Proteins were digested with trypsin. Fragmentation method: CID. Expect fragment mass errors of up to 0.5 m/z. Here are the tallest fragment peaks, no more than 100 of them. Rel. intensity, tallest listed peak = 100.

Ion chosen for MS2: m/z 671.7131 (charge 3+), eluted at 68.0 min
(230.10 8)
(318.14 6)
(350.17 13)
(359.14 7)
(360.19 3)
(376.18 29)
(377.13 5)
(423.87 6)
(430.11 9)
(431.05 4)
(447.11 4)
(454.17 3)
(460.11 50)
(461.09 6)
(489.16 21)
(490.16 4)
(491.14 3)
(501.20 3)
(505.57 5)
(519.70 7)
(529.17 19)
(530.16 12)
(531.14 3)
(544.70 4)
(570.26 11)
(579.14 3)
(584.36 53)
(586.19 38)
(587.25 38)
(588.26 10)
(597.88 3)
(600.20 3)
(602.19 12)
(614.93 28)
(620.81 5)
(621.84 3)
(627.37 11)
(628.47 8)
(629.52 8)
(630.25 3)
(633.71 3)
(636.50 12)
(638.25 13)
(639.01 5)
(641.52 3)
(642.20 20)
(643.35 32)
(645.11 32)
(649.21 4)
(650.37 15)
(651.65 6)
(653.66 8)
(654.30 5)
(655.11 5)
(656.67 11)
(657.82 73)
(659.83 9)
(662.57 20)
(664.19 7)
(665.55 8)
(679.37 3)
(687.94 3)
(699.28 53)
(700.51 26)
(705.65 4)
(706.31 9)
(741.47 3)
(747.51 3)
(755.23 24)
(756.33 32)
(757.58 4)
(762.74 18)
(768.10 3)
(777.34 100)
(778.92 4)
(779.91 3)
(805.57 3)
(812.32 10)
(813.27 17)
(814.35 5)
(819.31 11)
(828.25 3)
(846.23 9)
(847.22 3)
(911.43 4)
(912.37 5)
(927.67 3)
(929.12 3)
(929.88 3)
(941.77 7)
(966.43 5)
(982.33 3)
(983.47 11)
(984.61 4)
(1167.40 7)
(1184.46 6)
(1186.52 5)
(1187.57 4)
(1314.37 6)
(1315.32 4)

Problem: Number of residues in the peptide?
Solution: Peptide length = 12 residues.

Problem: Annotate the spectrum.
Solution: 376.18 -> y1 +K(tmt) | 489.16 -> y2 +L | 602.19 -> y3 +L | 699.28 -> y4 +P | 350.17 -> y4²⁺ | 846.23 -> y5 +F | 650.37 -> b3 +(tmt)-RTY | 519.70 -> b6²⁺ +EQM | 1167.40 -> b7 +E | 1314.37 -> b8 +F | 657.82 -> b8²⁺ | 706.31 -> b9²⁺ +P | 762.74 -> b10²⁺ +L | 819.31 -> b11²⁺ +L | 359.14 -> y1-NH3 | 584.36 -> b7²⁺ or y3-H2O | 377.13 -> y1 iso1 | 490.16 -> y2 iso1 | 847.22 -> y5 iso1 | 1315.32 -> b8 iso1

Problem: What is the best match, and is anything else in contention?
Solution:
1) (tmt)-RTYEQMEFPLLK(tmt)	99%